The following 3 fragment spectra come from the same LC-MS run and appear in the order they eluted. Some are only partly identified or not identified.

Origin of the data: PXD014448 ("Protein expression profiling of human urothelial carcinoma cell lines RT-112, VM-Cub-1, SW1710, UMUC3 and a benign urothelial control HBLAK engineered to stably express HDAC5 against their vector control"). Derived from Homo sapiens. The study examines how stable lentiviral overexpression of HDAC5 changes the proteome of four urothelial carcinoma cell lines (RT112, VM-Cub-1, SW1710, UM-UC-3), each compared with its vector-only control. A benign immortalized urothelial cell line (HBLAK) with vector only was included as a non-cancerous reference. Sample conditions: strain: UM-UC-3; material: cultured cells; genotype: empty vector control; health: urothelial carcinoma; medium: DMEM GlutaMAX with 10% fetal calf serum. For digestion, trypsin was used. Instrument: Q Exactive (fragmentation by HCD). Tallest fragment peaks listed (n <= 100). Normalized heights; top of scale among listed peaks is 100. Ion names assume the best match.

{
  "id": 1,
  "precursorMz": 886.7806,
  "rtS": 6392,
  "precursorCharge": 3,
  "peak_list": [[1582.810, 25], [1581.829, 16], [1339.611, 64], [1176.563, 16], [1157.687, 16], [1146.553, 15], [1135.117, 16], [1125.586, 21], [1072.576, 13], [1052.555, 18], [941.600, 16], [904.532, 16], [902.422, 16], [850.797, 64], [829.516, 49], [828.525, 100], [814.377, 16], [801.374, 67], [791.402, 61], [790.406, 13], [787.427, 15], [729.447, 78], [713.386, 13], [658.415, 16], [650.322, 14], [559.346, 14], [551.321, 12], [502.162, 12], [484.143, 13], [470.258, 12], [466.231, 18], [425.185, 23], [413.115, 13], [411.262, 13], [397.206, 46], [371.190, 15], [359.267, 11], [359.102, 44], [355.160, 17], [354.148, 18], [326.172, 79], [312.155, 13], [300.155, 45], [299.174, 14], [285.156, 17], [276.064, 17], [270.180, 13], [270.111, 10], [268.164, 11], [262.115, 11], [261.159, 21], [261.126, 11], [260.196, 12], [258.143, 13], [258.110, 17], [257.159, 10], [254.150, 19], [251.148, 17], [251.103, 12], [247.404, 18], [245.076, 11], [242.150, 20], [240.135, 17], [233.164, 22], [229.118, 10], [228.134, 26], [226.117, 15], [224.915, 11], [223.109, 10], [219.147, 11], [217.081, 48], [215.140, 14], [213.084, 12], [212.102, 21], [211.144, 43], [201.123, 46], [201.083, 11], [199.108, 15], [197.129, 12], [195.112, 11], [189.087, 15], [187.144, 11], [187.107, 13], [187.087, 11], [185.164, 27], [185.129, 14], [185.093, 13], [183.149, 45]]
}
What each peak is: 260.196 -> y2; 359.267 -> y3; 559.346 -> y5; 658.415 -> y6; 729.447 -> y7; 790.406 -> b8; 791.402 -> b8 isotope; 828.525 -> y8; 941.600 -> y9; 1157.687 -> y11; 1176.563 -> b12; 1339.611 -> b13
Candidate peptides:
1. KLASGFGEDVDGYC[+57.0215]DTIVAVAEVIK isolated at M+2 (90%)

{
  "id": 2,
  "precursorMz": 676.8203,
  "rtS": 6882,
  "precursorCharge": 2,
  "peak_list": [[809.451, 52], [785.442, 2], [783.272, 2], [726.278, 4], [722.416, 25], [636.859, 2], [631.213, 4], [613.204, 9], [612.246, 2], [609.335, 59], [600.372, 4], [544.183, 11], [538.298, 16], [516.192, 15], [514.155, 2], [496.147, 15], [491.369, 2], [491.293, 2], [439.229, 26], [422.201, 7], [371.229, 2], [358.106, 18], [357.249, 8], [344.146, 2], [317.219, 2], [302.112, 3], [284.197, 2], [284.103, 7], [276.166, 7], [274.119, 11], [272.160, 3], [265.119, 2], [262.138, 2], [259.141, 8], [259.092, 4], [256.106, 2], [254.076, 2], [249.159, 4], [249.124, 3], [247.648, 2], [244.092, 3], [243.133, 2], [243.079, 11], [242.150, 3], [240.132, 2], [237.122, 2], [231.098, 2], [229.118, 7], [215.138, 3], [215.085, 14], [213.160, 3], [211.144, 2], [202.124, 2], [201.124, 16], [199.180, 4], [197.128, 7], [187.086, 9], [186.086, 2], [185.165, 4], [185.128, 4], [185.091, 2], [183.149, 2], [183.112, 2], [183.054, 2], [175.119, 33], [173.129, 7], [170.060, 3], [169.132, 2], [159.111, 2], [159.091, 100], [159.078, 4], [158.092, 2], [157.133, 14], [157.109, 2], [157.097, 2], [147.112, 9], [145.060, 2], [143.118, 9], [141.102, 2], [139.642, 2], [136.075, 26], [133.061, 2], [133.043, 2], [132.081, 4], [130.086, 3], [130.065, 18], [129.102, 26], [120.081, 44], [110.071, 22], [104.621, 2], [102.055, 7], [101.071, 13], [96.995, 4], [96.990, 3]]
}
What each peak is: 136.075 -> imm. Y; 157.109 -> y1-H2O; 157.133 -> int IA-CO; 158.092 -> y1-NH3; 159.091 -> imm. W; 173.129 -> int SI-CO; 175.119 -> y1; 183.112 -> int SI-H2O; 185.128 -> int IA; 201.124 -> int SI; 215.085 -> a2; 237.122 -> int YT-CO; 243.079 -> b2; 256.106 -> int WS-H2O; 259.141 -> y2-NH3; 265.119 -> int YT; 272.160 -> int SIA; 274.119 -> int WS; 276.166 -> y2; 284.197 -> int IAV; 302.112 -> int DW; 358.106 -> b3; 371.229 -> int SIAV; 422.201 -> y3-NH3; 439.229 -> y3; 516.192 -> a4; 538.298 -> y4; 544.183 -> b4; 609.335 -> y5; 613.204 -> b5-H2O; 631.213 -> b5; 722.416 -> y6; 809.451 -> y7
Candidate peptides:
1. C[+39.9949]VDWSIAVYTR (75%)

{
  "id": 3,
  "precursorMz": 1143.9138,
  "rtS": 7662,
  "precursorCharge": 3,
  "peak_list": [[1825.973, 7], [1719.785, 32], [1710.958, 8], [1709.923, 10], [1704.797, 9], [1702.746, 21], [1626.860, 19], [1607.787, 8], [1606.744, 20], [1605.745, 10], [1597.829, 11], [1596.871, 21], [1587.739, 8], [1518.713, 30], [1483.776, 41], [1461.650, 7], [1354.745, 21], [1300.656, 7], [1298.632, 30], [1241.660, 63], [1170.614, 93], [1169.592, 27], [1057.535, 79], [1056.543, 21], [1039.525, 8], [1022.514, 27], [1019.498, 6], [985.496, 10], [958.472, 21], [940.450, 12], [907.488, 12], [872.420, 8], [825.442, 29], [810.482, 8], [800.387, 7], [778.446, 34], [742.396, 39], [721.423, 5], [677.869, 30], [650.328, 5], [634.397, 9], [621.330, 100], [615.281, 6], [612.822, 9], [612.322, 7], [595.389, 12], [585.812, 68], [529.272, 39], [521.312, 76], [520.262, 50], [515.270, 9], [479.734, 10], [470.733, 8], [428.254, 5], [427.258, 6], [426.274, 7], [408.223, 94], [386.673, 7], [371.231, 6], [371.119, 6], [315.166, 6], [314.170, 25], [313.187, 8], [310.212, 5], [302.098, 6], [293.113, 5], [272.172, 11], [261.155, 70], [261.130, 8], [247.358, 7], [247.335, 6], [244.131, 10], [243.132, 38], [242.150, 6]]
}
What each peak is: 244.131 -> y2-NH3; 261.155 -> y2; 302.098 -> int DEG; 314.170 -> int ALE; 315.166 -> b5++; 371.231 -> int ASVI; 408.223 -> y3; 427.258 -> int IALE; 428.254 -> int LLNS; 521.312 -> y4; 612.822 -> b12-H2O++; 615.281 -> int PPTFGD; 634.397 -> y5; 721.423 -> y6; 778.446 -> y7; 872.420 -> b8; 907.488 -> y8; 1022.514 -> y9; 1057.535 -> b20-H2O++; 1169.592 -> y10; 1298.632 -> y11; 1518.713 -> y13; 1587.739 -> y14-H2O; 1597.829 -> b15; 1605.745 -> y14; 1702.746 -> y15-NH3; 1710.958 -> b16; 1719.785 -> y15
Candidate peptides:
1. K[+58.0055]PPTFGDASVIALELLNSGYEFDEGSIIFNK (50%)
2. [+58.0055]-KPPTFGDASVIALELLNSGYEFDEGSIIFNK (15%)
Positional isomers that this scan does not fully resolve.